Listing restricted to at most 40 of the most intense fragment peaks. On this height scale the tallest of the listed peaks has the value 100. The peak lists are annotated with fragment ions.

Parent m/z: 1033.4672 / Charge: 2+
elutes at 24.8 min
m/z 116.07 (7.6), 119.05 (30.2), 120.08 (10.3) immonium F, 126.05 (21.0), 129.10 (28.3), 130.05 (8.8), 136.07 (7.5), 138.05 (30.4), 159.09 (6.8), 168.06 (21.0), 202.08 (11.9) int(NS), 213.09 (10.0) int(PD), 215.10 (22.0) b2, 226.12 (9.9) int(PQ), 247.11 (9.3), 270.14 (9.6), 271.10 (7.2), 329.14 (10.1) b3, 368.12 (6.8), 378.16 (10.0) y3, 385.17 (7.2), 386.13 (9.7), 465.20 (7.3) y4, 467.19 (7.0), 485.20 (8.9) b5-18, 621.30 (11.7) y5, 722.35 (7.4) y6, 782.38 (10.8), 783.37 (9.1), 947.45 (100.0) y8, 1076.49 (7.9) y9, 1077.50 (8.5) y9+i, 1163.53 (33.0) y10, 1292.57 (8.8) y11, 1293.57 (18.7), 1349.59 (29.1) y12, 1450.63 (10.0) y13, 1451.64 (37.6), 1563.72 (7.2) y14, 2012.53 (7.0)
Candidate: VDNSSLTGESEPQTRSPDF (99%)
Calculated monoisotopic mass: 2064.9236 Da; Precursor mass error: -1.8 ppm; Intensity explained: 52%; Residues whose order the peaks leave open: V1-D2, P12-Q13, P17-F19

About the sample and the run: This sample is of Homo sapiens origin. HLA-DQ was affinity purified with anti-DQ antibody SPV-L3, and peptides were acid eluted and desalted on C18 tips. Analysis used nano-LC on a PepMap C18 15 cm column with a 45 min gradient, Q Exactive data-dependent MS/MS, and MaxQuant label-free quantification. Sample conditions: strain: EBV-transformed B-lymphoblastoid cell line; material: cells; medium: RPMI with 10% fetal calf serum; extract: HLA-DQ bound peptides, anti-DQ affinity purification and acid elution; method: nano-LC C18, Q Exactive data-dependent acquisition, positive mode. Fragmentation mode: HCD.